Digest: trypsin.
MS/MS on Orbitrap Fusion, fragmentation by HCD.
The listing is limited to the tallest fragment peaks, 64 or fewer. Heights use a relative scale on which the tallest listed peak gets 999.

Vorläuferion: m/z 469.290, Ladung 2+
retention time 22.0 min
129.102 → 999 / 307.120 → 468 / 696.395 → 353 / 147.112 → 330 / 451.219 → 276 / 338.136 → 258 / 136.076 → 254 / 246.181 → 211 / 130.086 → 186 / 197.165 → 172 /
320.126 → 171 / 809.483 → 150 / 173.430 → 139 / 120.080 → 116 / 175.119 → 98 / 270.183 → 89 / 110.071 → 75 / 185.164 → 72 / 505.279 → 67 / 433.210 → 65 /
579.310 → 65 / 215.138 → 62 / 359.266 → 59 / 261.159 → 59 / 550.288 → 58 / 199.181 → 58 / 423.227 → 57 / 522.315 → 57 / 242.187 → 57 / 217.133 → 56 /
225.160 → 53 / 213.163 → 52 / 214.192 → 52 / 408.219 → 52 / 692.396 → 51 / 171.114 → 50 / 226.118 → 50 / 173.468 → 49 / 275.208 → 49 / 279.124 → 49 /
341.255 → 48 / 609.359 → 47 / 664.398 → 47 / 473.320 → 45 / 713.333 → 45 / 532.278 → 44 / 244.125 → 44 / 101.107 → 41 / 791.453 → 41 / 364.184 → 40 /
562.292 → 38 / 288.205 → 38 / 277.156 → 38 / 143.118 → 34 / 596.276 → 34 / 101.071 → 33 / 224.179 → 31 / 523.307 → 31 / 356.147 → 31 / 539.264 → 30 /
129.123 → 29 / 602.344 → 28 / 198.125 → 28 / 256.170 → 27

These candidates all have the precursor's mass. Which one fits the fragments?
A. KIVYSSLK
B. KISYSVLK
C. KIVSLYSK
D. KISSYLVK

Selected: D, KISSYLVK. Matches (b and y ions) = 6 for A, 8 for B, 6 for C and 10 for D.

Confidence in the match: very strong, 99%
Ion assignments: 147.11 y(1), 246.18 y(2), 359.27 y(3), 609.36 y(5), 696.40 y(6), 809.48 y(7), 242.19 b(2), 579.31 b(5), 692.40 b(6), 791.45 b(7), 129.10 y(1)-H2O, 130.09 y(1)-NH3, 341.26 y(3)-H2O, 224.18 b(2)-H2O, 225.16 b(2)-NH3, 562.29 b(5)-NH3, 101.11 a(1), 214.19 a(2), 664.40 a(6), 320.13 internal-SSY-H2O, 338.14 internal-SSY, 364.18 internal-SYL, 451.22 internal-ISSY, 136.08 imm Y